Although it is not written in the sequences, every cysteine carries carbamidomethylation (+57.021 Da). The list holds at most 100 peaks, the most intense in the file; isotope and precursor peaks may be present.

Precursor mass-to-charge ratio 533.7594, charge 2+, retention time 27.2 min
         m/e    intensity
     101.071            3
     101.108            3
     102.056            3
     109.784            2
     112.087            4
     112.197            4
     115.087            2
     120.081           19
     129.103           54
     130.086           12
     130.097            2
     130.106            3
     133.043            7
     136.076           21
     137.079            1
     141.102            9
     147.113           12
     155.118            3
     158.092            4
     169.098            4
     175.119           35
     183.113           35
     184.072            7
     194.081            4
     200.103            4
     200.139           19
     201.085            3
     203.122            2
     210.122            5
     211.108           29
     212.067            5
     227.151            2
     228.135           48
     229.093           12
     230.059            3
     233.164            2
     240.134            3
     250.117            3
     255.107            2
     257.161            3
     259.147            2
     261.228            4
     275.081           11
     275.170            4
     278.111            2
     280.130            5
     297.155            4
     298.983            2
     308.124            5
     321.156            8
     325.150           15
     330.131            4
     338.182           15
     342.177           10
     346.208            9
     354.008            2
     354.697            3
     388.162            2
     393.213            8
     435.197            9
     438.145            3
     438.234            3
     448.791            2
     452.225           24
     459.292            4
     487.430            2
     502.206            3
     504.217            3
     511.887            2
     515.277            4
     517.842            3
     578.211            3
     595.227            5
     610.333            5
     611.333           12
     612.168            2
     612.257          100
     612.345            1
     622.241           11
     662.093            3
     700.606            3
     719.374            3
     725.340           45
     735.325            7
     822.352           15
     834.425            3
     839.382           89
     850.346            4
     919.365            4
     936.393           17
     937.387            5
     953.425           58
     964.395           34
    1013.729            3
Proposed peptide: LNNLCNYR
Match probability: 99%
Runners-up: -
Modified residues: only the fixed ones
Calculated mass: 1065.5026 Da
Explained intensity: 62%
Cleavages seen: 7 of 7
Source protein: Probable cytosol aminopeptidase (pepA, S5ZYP5)
Stretches of unproven order: none
Peak identities:
612.257: y4
839.382: y6
953.425: y7
228.135: b2
725.340: y5
175.119: y1
211.108: b2-17
452.225: y3
136.076: Imm-Y
200.139: a2
936.393: y7-17
822.352: y6-17
325.150: b3-17
338.182: y2
229.093: int NN
275.081: int CN
342.177: b3
435.197: y3-17
321.156: y2-17
133.043: Imm-C(cam)
210.122: b2-18
595.227: y4-17
112.087: Imm-R-17
158.092: y1-17
438.234: b4-17
502.206: int NNLC
438.145: int CNY
250.117: int NY-28
388.162: int NLC
278.111: int NY
137.079: Imm-Y+i

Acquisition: Experimental condition: organism: Treponema pedis; material: cell pellet. enzyme=trypsin. Tandem mass spectra were obtained on Q Exactive.